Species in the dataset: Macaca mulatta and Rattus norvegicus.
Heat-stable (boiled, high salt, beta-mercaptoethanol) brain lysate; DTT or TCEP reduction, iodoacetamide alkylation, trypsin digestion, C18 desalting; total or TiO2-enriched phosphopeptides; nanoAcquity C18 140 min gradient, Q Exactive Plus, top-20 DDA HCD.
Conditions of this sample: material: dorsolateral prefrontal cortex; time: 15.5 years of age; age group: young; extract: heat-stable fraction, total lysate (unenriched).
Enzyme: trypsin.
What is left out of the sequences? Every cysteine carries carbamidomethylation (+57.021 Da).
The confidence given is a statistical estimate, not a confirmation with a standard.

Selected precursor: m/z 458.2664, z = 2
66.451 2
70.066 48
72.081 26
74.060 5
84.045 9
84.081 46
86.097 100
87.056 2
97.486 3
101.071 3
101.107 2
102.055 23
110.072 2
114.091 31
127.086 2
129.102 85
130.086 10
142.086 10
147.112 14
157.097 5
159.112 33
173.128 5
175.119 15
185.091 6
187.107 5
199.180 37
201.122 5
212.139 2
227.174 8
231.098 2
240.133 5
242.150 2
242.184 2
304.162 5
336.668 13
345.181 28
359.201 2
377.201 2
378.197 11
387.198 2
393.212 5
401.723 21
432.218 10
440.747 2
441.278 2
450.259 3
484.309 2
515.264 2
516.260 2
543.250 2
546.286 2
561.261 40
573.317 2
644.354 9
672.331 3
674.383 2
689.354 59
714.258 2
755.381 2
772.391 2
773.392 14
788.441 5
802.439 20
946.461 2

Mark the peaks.
175.119: y(1)
304.162: y(2)
432.218: y(3)
561.261: y(4)
689.354: y(5)
345.181: y(5)(2+)
802.439: y(6)
401.723: y(6)(2+)
227.174: b(2)
484.309: b(4)
543.250: y(4)-H2O
672.331: y(5)-NH3
336.668: y(5)-NH3(2+)
393.212: y(6)-NH3(2+)
199.180: a(2)
242.184: LK internal
84.045: imm(E-H2O)
84.081: imm(K-NH3)
86.097: imm(L/I)
101.071: imm(Q)
101.107: imm(K)
102.055: imm(E)

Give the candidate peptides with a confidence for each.
ILKEQER, probability 99%

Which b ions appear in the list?
b2 and b4.